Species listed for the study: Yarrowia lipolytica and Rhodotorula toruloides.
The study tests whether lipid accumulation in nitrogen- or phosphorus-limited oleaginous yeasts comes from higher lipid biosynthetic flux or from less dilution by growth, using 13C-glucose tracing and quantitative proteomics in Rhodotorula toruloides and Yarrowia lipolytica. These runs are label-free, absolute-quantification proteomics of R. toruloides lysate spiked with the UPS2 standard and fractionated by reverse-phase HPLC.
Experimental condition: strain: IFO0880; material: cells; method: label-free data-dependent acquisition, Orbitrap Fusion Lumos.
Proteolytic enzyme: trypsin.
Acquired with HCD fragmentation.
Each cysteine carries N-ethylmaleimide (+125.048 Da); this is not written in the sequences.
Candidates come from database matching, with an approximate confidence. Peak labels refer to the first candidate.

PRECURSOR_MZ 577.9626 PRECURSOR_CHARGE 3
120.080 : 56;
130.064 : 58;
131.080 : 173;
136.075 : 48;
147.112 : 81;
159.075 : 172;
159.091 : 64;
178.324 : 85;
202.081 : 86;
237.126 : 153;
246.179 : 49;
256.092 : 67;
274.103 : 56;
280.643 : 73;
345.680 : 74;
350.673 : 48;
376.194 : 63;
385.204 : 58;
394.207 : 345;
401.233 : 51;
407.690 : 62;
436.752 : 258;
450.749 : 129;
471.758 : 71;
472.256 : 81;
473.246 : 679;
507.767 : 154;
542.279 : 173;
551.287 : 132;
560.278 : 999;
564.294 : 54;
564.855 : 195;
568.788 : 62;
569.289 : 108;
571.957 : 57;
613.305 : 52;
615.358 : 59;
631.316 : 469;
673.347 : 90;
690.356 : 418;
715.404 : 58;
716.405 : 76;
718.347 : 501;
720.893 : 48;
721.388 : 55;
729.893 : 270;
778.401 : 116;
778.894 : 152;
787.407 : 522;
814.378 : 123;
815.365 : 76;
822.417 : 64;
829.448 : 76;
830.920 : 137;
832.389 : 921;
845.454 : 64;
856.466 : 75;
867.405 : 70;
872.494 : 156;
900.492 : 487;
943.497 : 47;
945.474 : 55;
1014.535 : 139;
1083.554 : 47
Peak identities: {"376.194": "y3 +NSR", "473.246": "y4 +P", "237.126": "y4++", "560.278": "y5 +S", "280.643": "y5++", "631.316": "y6 +A", "718.347": "y7 +S", "832.389": "y8 +N", "945.474": "y9 +I", "673.347": "y12++ +RFP", "729.893": "y13++ +L", "830.920": "y15++ +SD", "159.075": "b2 +AS", "274.103": "b3 +D", "690.356": "b6 +LRF", "345.680": "b6++", "787.407": "b7 +P", "394.207": "b7++", "900.492": "b8 +I", "450.749": "b8++", "1014.535": "b9 +N", "507.767": "b9++", "551.287": "b10++ +S", "613.305": "y6-H2O", "350.673": "y7-H2O++", "814.378": "y8-H2O", "815.365": "y8-NH3", "407.690": "y8-H2O++", "720.893": "y13-H2O++", "778.401": "y14-H2O++", "778.894": "y14-NH3++", "822.417": "y15-NH3++", "256.092": "b3-H2O", "385.204": "b7-H2O++", "1083.554": "b10-H2O", "131.080": "a2", "872.494": "a8", "571.957": "p-H2O+++", "202.081": "NS internal", "472.256": "FPIN internal", "120.080": "imm F", "721.388": "y13-H2O++ 13C"}
Candidate sequences:
* ASDLRFPINSASPNSR (confident, 99%)
PTMs: none
Elemental formula: C73H118N24O25
Calculated monoisotopic mass: 1730.8700 Da
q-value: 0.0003
Measured neutral mass: 1730.866 Da
Stretches of unproven order: R5-F6, N14-R16